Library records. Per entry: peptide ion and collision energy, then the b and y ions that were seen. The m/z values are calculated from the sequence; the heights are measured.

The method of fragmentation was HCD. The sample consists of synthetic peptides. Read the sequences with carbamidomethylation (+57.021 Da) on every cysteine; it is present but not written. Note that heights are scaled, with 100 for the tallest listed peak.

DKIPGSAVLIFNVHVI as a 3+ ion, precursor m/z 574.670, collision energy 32
132.10 4 y1
231.17 5 y2
244.13 8 b2
299.66 2 b6²⁺
335.18 11 b7²⁺
357.21 17 b3
364.71 5 y6²⁺
368.23 44 y3
384.72 17 b8²⁺
421.25 6 y7²⁺
441.26 7 b9²⁺
467.30 11 y4
511.29 2 b5
527.33 2 y9²⁺
581.34 26 y5
598.32 23 b6
669.36 89 b7
683.40 3 y13²⁺
728.41 93 y6
768.43 100 b8
841.49 44 y7
881.51 58 b9
954.58 27 y8
994.59 8 b10
1053.65 2 y9

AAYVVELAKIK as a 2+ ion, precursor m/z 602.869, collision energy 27
143.08 12 b2
147.11 14 y1
260.20 11 y2
306.14 84 b3
388.29 11 y3
400.77 5 y7²⁺
405.21 38 b4
450.30 12 y8²⁺
459.33 15 y4
504.28 9 b5
531.83 82 y9²⁺
567.35 21 y10²⁺
572.41 18 y5
633.32 6 b6
701.46 50 y6
746.41 4 b7
800.52 100 y7
817.45 5 b8
899.59 40 y8
945.54 1 b9
1058.62 7 b10
1062.66 15 y9

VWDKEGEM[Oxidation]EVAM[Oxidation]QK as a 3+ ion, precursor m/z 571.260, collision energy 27
147.11 2 y1
275.17 2 y2
286.15 17 b2
401.18 1 b3
422.21 4 y3
434.70 3 y7²⁺
493.24 18 y4
496.21 2 b8²⁺
560.73 5 b9²⁺
592.31 8 y5
656.30 12 y11²⁺
713.81 100 y12²⁺
721.35 7 y6
806.85 66 y13²⁺
844.38 3 b7
868.39 2 y7
1054.45 3 y9
1120.46 3 b9
1183.50 3 y10

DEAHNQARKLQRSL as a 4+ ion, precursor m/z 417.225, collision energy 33
110.07 26 imm H
132.10 3 y1
219.13 1 y2
245.08 19 b2
375.24 4 y3
405.24 8 y10³⁺
450.79 3 y7²⁺
450.93 100 y11³⁺
453.17 1 b4
474.61 74 y12³⁺
483.26 4 b12³⁺
486.31 11 y8²⁺
503.29 8 y4
517.62 6 y13³⁺
550.34 14 y9²⁺
607.36 70 y10²⁺
616.38 3 y5
675.89 6 y11²⁺
744.47 2 y6

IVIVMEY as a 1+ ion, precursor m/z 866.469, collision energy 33
182.08 3 y1
213.16 100 b2
311.12 8 y2
326.24 84 b3
425.31 24 b4
442.16 7 y3
541.23 1 y4
556.35 2 b5
685.40 1 b6